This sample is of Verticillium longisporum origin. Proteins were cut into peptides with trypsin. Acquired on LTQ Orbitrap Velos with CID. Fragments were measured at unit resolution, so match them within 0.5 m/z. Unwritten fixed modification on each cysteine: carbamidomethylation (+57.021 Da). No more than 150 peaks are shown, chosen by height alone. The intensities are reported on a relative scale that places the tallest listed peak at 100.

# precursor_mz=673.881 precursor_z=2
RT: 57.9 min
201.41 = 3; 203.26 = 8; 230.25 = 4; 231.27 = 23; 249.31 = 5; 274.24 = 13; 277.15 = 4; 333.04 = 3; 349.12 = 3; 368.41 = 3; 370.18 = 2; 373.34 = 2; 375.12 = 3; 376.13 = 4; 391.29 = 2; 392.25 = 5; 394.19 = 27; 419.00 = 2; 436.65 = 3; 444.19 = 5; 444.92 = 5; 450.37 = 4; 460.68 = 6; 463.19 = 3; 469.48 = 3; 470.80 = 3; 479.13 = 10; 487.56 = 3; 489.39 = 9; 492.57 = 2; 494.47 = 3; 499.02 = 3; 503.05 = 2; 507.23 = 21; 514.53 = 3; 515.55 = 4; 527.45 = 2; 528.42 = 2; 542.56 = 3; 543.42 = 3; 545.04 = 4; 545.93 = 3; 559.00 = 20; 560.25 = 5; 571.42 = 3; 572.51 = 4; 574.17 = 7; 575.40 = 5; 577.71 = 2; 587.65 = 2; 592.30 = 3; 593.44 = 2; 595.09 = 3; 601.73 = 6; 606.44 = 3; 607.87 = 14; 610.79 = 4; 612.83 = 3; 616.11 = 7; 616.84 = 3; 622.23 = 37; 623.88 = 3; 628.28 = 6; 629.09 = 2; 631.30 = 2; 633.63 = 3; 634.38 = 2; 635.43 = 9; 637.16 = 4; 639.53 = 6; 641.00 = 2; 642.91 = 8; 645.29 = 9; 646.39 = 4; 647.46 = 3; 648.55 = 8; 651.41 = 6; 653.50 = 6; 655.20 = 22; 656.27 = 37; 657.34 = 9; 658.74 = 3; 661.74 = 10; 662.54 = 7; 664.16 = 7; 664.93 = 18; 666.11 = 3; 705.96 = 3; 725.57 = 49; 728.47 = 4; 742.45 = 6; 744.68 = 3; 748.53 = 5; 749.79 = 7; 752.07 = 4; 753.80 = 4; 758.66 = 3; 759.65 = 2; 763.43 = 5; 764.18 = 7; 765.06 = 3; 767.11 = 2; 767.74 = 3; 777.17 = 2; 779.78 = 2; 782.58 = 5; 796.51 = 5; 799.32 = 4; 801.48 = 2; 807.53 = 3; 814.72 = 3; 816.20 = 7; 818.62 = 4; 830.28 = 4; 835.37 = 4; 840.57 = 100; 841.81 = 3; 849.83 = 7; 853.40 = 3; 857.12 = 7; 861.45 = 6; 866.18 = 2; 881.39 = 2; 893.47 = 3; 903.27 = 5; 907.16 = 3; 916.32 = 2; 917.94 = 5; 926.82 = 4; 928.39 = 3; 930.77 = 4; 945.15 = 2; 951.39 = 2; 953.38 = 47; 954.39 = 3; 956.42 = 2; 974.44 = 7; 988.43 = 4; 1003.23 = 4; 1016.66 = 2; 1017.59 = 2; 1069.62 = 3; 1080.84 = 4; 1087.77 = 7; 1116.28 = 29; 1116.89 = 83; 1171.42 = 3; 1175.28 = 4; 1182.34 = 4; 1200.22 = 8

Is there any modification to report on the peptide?
Negative.

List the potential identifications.
TEYIDPIAALIK (prob. 0.99)

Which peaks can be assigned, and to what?
840.57: y8
1116.89: y10
725.57: y7
953.38: y9
622.23: b5
394.19: b3
231.27: b2
507.23: b4
559.00: y10^2+
664.93: prec-H2O^2+
479.13: a4
489.39: b4-H2O
974.44: b9
376.13: b3-H2O
954.39: y9 iso1
373.34: y3

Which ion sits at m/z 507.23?
The identity of the m/z 507.23 peak is b4: the first 4 residues (TEYI), charge 1+.